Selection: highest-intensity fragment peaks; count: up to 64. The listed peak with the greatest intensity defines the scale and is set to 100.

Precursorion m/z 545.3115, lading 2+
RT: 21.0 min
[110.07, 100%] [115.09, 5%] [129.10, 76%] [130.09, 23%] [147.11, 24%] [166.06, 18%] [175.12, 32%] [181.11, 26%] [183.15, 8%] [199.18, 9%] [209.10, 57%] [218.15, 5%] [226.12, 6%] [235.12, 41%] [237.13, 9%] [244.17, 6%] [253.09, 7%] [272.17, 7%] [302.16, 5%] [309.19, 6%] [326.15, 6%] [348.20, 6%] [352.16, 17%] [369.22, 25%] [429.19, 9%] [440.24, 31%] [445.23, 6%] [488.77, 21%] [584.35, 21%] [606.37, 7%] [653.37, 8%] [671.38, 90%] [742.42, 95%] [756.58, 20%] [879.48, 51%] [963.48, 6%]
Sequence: LPHASSKPPR - firm
Precursor mass error: -0.6 ppm; Bond coverage: 8 of 9; Protein match: Nucleoporin NDC1 (NDC1, Q9BTX1); Location: 608-617; Taxon: Homo sapiens; Order not fixed by the main ion series: S6-K7
Annotation: [(175.12, "y1"), (272.17, "y2"), (369.22, "y3"), (584.35, "y5"), (671.38, "y6"), (742.42, "y7"), (879.48, "y8"), (440.24, "y8^2+"), (488.77, "y9^2+"), (348.20, "b3"), (653.37, "y6-H2O"), (183.15, "a2"), (181.11, "int. HA-CO"), (209.10, "int. HA"), (235.12, "int. PH"), (110.07, "imm H")]

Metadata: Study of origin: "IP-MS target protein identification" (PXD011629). Antibody cross-linked to CNBr-activated Sepharose 4B, pull-down from membrane or nuclear extracts; target band excised from Coomassie-stained SDS-PAGE, in-gel digested; LC-MS/MS on Q Exactive or LTQ Orbitrap Velos. Sample details: material: SDS-PAGE gel band of immunoprecipitate; treatment: immunoprecipitation with monoclonal antibody; extract: antibody pull-down, in-gel digest. enzyme=trypsin. Fragmented by HCD.